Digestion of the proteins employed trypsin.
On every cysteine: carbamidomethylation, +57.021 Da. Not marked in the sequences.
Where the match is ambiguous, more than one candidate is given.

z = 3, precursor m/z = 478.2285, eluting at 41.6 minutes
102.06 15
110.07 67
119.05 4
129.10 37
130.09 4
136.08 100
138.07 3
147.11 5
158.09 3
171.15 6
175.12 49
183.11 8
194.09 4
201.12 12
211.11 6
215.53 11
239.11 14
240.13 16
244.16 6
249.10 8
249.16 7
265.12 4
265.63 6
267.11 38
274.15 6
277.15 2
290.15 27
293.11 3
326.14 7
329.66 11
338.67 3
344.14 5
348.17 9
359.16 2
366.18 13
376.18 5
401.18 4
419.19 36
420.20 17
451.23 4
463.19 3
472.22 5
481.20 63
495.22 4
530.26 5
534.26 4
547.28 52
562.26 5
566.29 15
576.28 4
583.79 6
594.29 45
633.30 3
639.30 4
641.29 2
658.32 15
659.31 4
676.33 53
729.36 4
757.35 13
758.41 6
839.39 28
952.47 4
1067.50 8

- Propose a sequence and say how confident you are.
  {"HEVDLYEKEDR": 0.99}

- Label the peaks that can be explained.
  175.12: y1
290.15: y2
419.19: y3
547.28: y4
274.15: y4++
676.33: y5
338.67: y5++
839.39: y6
420.20: y6++
952.47: y7
1067.50: y8
534.26: y8++
583.79: y9++
267.11: b2
366.18: b3
481.20: b4
594.29: b5
757.35: b6
158.09: y1-NH3
401.18: y3-H2O
530.26: y4-NH3
265.63: y4-NH3++
658.32: y5-H2O
329.66: y5-H2O++
639.30: y10-H2O++
249.10: b2-H2O
348.17: b3-H2O
463.19: b4-H2O
576.28: b5-H2O
239.11: a2
566.29: a5
729.36: a6
472.22: parent-H2O+++
249.16: internal LY-CO
265.12: internal YE-CO
277.15: internal LY
293.11: internal YE
326.14: internal EVD-H2O
344.14: internal EVD
102.06: immonium E
110.07: immonium H
136.08: immonium Y